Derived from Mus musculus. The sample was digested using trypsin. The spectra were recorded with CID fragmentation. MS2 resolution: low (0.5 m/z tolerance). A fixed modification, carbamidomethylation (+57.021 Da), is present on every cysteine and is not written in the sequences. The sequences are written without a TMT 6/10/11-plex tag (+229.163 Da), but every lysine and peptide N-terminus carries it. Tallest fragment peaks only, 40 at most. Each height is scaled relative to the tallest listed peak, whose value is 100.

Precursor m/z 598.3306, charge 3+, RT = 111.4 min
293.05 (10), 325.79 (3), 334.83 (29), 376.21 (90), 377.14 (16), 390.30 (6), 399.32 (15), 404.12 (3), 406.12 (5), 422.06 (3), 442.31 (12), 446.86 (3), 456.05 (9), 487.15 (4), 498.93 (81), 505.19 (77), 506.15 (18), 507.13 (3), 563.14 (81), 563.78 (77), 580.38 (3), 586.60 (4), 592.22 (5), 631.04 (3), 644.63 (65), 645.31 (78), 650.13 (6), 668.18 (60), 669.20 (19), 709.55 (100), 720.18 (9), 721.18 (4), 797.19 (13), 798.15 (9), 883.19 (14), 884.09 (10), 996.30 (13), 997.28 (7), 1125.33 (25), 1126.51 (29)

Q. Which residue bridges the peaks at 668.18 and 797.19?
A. The gap is 129.01, which matches glutamate (E), residue mass 129.04.

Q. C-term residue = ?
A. K = lysine.

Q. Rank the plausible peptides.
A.
* TFLEYLEYEK (almost certain)

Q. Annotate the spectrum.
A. y3(2+) at 334.83 | y1 at 376.21 | y1 13C at 377.14 | y4(2+) at 399.32 | b5(2+) at 442.31 | y5(2+) at 456.05 | y2-H2O at 487.15 | b6(2+) at 498.93 | y2 at 505.19 | y2 13C at 506.15 | b7(2+) at 563.78 | prec-H2O(3+) at 592.22 | b8(2+) at 645.31 | y3-H2O at 650.13 | y3 at 668.18 | y3 13C at 669.20 | b9(2+) at 709.55 | b4 at 720.18 | b4 13C at 721.18 | y4 at 797.19 | y4 13C at 798.15 | b5 at 883.19 | b5 13C at 884.09 | b6 at 996.30 | b6 13C at 997.28 | b7 at 1125.33

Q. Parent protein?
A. Rab3 GTPase-activating protein non-catalytic subunit (Rab3gap2, Q8BMG7), residues 710 to 719.

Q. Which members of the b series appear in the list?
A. b4, b5, b6, b7, b8 and b9.

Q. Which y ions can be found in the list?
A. y1, y2, y3, y4 and y5.